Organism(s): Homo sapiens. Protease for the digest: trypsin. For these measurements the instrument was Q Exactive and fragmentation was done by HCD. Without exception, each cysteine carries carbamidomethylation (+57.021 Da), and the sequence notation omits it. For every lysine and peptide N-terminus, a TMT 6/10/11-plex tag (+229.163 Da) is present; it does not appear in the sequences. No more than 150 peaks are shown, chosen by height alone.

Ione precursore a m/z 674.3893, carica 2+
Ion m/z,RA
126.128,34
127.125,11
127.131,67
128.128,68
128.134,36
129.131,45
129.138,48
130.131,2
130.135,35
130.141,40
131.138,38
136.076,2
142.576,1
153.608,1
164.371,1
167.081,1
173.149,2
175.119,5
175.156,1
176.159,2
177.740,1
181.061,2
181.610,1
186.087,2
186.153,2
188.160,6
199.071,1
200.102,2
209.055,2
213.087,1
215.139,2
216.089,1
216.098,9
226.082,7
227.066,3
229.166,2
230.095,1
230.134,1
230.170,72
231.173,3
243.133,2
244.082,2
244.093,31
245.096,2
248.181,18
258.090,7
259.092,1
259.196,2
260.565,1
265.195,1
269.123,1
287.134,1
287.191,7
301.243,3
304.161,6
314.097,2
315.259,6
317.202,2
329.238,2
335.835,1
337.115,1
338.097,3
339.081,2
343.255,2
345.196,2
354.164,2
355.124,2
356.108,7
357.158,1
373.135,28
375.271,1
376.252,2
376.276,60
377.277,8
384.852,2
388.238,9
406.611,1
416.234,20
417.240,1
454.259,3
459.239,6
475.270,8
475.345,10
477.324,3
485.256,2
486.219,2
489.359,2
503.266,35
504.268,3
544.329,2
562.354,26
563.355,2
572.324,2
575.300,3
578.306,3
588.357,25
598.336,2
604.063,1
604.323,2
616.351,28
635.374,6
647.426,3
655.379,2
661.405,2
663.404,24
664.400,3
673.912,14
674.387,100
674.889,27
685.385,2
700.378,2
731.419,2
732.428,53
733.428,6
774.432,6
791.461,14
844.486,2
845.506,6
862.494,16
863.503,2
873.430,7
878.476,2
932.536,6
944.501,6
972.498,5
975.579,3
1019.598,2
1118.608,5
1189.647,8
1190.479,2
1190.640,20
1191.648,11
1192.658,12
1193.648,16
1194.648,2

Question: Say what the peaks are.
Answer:
mz,ion
126.13,tag reporter
127.13,tag reporter
127.13,tag reporter
128.13,tag reporter
128.13,tag reporter
129.13,tag reporter
129.14,tag reporter
130.13,tag reporter
130.14,tag reporter
130.14,tag reporter
131.14,tag reporter
230.17,intact tag
231.17,intact tag isotope
259.20,a1
287.19,b1
357.16,internal PCV
376.28,y1
377.28,y1 isotope
388.24,a2
416.23,b2
417.24,b2 isotope
475.27,a3
475.35,y2
485.26,b3-H2O
503.27,b3
504.27,b3 isotope
588.36,a4
598.34,b4-H2O
616.35,b4
635.37,y3
674.39,precursor++
674.89,precursor++ isotope
732.43,y4
733.43,y4 isotope
845.51,y5
873.43,b6
932.54,y6
944.50,a7
972.50,b7

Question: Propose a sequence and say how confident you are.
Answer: GESLPCVK
How sure: 0.99
Other candidates: -

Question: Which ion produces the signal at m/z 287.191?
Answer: m/z 287.191 is labelled b1, which refers to the first residue (G), charge 1+.